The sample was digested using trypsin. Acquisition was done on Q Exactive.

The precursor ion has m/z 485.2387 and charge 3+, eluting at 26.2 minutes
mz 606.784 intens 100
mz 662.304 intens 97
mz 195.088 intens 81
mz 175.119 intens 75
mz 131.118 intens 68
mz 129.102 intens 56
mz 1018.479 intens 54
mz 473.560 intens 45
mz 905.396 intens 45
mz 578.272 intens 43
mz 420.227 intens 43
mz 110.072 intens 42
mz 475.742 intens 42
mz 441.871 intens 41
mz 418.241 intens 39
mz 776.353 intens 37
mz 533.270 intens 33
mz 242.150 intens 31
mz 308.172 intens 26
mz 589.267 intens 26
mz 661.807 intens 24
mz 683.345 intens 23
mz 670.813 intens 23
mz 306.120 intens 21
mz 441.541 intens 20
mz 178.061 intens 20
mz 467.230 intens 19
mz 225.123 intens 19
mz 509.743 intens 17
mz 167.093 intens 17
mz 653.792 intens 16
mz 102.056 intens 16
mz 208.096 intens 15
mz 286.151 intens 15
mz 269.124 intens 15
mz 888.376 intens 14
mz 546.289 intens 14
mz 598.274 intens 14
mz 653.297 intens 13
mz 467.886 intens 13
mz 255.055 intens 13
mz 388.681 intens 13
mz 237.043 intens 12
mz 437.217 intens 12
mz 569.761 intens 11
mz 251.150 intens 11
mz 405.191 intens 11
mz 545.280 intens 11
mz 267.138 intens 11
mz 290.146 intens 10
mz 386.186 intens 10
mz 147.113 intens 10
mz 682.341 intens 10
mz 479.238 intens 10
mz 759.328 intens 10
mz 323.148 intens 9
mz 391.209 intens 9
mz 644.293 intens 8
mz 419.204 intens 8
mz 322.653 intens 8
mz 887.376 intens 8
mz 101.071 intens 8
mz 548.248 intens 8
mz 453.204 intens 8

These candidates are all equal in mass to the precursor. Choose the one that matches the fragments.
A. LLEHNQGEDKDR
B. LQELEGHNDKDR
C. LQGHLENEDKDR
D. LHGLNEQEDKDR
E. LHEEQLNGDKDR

C fits best.

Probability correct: 99%
Ion assignments:
101.071,imm Q
102.056,imm E
110.072,imm H
167.093,internal GH-CO
175.119,y1
195.088,internal GH
225.123,b2-NH3
242.150,b2
251.150,internal HL
267.138,y4^2+
290.146,y2
308.172,internal GHL
322.653,y5-H2O^2+
323.148,y5-NH3^2+
388.681,y6^2+
418.241,y3
419.204,b4-NH3
437.217,internal GHLE
453.204,y7^2+
479.238,parent-H2O^3+
509.743,y8^2+
533.270,y4
569.761,y9-NH3^2+
578.272,y9^2+
598.274,y10-NH3^2+
606.784,y10^2+
661.807,y11-H2O^2+
662.304,y5
670.813,y11^2+
759.328,y6-NH3
776.353,y6
888.376,y7-NH3
905.396,y7
1018.479,y8